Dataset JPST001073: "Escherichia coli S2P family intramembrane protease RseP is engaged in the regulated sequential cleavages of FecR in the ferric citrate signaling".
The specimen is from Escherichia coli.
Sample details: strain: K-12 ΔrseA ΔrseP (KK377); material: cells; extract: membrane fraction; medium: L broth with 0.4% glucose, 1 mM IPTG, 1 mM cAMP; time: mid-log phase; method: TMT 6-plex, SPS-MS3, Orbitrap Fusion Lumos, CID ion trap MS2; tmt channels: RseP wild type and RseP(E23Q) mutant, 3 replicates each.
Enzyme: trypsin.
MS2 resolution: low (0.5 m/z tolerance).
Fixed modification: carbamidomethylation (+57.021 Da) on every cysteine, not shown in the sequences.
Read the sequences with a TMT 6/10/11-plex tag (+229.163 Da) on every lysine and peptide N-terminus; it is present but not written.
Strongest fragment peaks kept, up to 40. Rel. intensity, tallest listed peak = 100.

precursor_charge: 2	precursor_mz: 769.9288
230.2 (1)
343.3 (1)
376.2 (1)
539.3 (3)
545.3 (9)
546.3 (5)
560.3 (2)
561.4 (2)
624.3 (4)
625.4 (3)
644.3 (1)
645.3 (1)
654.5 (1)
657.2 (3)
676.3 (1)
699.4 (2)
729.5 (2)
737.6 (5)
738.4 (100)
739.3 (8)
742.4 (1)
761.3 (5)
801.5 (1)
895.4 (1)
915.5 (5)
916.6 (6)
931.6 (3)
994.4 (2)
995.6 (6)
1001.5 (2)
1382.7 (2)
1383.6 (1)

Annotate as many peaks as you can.
376.2 y1 +K, 624.3 y3 +TM(+15.99), 739.3 y4 +D, 545.3 b3 +LSD, 915.5 b7

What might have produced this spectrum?
LSDVGVDTM(+15.99)K
Confidence in the match: confident
Could also be: none

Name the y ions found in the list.
y1, y3 and y4.

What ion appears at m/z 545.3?
The ion b3 gives the peak at m/z 545.3; it corresponds to the first 3 residues (LSD), charge 1+.

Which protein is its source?
Lipopolysaccharide core heptose(I) kinase WaaP (waaP, P25741), residues 84 to 93.